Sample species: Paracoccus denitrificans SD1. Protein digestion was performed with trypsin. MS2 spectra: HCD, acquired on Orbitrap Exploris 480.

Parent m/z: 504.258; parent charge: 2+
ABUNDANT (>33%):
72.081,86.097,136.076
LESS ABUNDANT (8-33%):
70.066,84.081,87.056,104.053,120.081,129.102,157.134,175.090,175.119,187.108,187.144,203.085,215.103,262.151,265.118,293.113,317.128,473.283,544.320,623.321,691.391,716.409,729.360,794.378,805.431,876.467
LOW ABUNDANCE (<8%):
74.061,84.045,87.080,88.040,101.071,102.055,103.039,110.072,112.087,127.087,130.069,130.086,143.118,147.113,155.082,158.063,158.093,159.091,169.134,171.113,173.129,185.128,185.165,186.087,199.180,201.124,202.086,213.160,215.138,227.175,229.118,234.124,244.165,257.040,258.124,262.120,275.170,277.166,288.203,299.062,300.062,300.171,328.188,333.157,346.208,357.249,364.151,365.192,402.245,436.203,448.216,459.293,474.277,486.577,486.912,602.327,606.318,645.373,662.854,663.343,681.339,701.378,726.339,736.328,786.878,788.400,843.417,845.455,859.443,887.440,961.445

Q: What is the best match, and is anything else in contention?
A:
- MANFAANLR (prob. 99%)

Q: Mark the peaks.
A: 86.10 (Imm-L/I), 87.06 (Imm-N), 104.05 (Imm-M), 112.09 (Imm-R-NH3), 120.08 (Imm-F), 158.09 (y1-NH3), 175.09 (a2), 175.12 (y1), 203.09 (b2), 288.20 (y2), 317.13 (b3), 333.16 (internal ANF), 402.25 (y3), 473.28 (y4), 544.32 (y5), 691.39 (y6), 788.40 (y7-NH3), 805.43 (y7), 859.44 (y8-NH3), 876.47 (y8)
Probably mixed in: YEAWLAGAK/2 at m/z 504.76, with 147.11 (y1), 275.17 (y3), 293.11 (b2), 346.21 (y4), 364.15 (b3), 459.29 (y5), 645.37 (y6), 716.41 (y7), 845.46 (y8)